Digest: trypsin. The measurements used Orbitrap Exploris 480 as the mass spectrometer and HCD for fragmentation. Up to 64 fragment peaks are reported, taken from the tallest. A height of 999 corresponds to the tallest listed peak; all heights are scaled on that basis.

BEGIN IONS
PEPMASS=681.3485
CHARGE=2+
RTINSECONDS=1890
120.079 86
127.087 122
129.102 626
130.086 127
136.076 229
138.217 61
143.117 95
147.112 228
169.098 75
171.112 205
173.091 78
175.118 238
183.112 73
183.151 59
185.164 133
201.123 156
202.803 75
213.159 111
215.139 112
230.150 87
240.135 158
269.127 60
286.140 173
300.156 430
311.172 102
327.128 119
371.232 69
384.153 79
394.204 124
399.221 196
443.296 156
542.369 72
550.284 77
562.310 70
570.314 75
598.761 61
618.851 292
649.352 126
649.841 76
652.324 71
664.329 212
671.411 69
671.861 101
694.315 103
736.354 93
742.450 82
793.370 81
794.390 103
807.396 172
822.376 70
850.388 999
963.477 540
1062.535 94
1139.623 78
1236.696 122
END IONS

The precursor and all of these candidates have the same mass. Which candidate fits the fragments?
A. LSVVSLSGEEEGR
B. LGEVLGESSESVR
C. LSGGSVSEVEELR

(B)
b and y ions matched to peaks: 2 for A, 9 for B and 2 for C.

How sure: firm, 99%
Assignments:
| m/z | ion |
|---|---|
| 143.12 | a2 |
| 171.11 | b2 |
| 175.12 | y1 |
| 286.14 | int GEV |
| 300.16 | b3 |
| 399.22 | b4 |
| 664.33 | y6 |
| 793.37 | y7 |
| 850.39 | y8 |
| 963.48 | y9 |
| 1062.54 | y10 |
Apparently also in the isolation window: GPGGDIPAAAPPAQTAEVPAKK, 3+, precursor 681.70. Ions: y1 147.11, b5 384.15, y4 443.30, y5 542.37, y6 671.41, b10 807.40, y12 1236.70